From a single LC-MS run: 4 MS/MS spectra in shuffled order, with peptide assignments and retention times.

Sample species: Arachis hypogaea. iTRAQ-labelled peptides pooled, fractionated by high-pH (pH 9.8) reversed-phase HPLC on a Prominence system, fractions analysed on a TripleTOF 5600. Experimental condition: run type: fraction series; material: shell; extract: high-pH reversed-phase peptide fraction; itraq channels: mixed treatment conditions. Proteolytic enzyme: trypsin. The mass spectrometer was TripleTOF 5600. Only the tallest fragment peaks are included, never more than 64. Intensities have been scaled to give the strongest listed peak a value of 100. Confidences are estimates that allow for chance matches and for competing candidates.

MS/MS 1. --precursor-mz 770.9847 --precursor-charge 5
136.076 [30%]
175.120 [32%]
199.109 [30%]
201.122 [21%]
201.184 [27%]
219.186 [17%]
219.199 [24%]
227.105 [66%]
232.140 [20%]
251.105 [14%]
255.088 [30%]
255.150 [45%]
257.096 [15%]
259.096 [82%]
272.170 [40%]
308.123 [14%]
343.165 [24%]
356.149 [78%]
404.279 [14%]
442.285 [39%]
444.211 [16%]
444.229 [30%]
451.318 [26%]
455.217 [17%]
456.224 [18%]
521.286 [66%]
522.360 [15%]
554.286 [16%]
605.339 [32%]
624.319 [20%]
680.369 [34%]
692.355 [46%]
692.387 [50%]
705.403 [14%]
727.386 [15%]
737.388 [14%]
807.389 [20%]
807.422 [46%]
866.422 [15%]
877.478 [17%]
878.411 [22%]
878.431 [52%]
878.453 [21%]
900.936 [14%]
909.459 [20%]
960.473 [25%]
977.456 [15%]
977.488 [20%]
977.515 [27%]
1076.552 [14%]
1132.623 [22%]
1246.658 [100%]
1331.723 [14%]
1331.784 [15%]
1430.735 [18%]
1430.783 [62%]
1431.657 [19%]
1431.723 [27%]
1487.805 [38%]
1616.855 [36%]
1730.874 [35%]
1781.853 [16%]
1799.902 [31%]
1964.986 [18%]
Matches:
- (+304.21)-TDSRPSIANLAGENSFIDNLPEEVVAN(+0.98)SYGLPR - 85%
Peak annotations:
175.120	y(1)
272.170	y(2)
442.285	y(4)
605.339	y(5)
692.355	y(6)
807.389	y(7)
878.431	y(8)
977.515	y(9)
1076.552	y(10)
1431.723	y(13)
521.286	b(2)
1132.623	b(8)
1246.658	b(9)
680.369	b(10)^2
1430.783	b(11)
1487.805	b(12)
1616.855	b(13)
1730.874	b(14)
909.459	b(15)^2
1964.986	b(16)
255.150	y(2)-NH3
960.473	y(9)-NH3
1799.902	b(15)-H2O
900.936	b(15)-NH3^2
1781.853	b(31)-NH3^2
201.122	int SI
308.123	int SYG
136.076	imm. Y
RT: 54.5 min

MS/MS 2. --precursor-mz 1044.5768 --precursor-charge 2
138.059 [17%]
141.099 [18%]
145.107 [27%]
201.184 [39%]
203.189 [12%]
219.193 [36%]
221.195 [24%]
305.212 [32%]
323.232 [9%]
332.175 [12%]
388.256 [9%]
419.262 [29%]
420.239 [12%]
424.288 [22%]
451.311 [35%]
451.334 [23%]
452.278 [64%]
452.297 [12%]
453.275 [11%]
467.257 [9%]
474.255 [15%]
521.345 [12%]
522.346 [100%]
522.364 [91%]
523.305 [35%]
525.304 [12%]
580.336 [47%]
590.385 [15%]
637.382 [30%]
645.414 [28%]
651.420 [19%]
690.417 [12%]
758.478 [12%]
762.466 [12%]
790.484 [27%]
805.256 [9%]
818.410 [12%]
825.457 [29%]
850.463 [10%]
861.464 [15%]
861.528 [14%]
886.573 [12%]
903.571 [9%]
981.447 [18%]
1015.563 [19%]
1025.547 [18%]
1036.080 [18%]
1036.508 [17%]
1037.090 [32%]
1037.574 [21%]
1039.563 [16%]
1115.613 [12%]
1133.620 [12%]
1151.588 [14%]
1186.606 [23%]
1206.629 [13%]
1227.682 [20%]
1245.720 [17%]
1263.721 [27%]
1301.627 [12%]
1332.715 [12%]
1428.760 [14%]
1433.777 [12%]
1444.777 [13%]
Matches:
- (+304.21)-FAGPLATTSISTN(+0.98)AK(+304.21) - 99%
Peak annotations:
451.311	y(1)
522.364	y(2)
637.382	y(3)
825.457	y(5)
1227.682	y(9)
452.278	b(1)
580.336	b(3)
790.484	b(5)
861.528	b(6)
1263.721	b(10)
1245.720	b(10)-H2O
1433.777	b(12)-H2O
424.288	a(1)
1036.080	precursor-NH3^2
305.212	cleaved tag
RT: 24.6 min

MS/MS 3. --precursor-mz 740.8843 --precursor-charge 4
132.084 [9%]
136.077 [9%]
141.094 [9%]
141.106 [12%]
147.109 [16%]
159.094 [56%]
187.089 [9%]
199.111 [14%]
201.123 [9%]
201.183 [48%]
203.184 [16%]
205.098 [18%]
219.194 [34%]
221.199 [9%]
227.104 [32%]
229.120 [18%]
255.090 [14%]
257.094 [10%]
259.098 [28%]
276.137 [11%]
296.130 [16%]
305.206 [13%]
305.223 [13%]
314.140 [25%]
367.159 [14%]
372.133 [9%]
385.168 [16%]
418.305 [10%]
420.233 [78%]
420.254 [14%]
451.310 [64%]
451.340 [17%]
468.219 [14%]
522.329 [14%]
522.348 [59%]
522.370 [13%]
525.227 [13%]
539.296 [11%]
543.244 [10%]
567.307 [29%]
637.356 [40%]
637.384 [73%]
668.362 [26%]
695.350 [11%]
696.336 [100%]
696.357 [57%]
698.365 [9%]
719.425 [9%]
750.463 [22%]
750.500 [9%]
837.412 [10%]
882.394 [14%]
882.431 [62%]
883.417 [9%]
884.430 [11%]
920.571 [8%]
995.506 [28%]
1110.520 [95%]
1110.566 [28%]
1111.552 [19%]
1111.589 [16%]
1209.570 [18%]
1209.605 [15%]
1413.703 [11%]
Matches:
- (+304.21)-DFEWIDVFGAAPESATGLLN(+0.98)AK(+304.21) - 99%
Peak annotations:
451.310	y(1)
522.348	y(2)
637.384	y(3)
750.463	y(4)
920.571	y(6)
420.233	b(1)
567.307	b(2)
696.357	b(3)
882.431	b(4)
995.506	b(5)
1110.520	b(6)
1209.605	b(7)
1413.703	b(9)
668.362	a(3)
205.098	int FG
227.104	int PE
385.168	int APES
159.094	imm. W
RT: 56.3 min

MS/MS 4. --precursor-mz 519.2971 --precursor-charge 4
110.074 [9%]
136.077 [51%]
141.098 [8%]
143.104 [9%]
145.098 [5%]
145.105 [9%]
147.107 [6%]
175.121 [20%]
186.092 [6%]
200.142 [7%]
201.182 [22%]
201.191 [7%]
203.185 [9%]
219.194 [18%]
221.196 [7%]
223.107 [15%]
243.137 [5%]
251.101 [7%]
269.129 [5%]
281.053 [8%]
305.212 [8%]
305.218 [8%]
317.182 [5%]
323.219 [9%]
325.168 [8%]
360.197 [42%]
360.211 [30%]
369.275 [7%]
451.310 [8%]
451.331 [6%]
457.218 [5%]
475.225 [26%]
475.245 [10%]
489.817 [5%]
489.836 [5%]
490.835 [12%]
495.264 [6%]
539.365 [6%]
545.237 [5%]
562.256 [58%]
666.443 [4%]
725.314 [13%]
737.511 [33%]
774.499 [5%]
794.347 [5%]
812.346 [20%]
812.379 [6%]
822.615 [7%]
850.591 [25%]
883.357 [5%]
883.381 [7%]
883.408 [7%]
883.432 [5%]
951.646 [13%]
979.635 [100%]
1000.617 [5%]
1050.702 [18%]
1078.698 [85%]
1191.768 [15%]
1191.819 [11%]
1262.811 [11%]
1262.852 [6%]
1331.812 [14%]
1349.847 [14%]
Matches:
- (+304.21)-K(+304.21)LEVIASYSN(+0.98)GQR - 99%
Peak annotations:
175.121	y(1)
360.197	y(3)
475.225	y(4)
562.256	y(5)
725.314	y(6)
812.346	y(7)
883.381	y(8)
737.511	b(1)
850.591	b(2)
979.635	b(3)
1078.698	b(4)
1191.768	b(5)
1262.811	b(6)
1349.847	b(7)
545.237	y(5)-NH3
794.347	y(7)-H2O
951.646	a(3)
1050.702	a(4)
223.107	int SY-CO
251.101	int SY
136.077	imm. Y
305.212	cleaved tag
RT: 21.3 min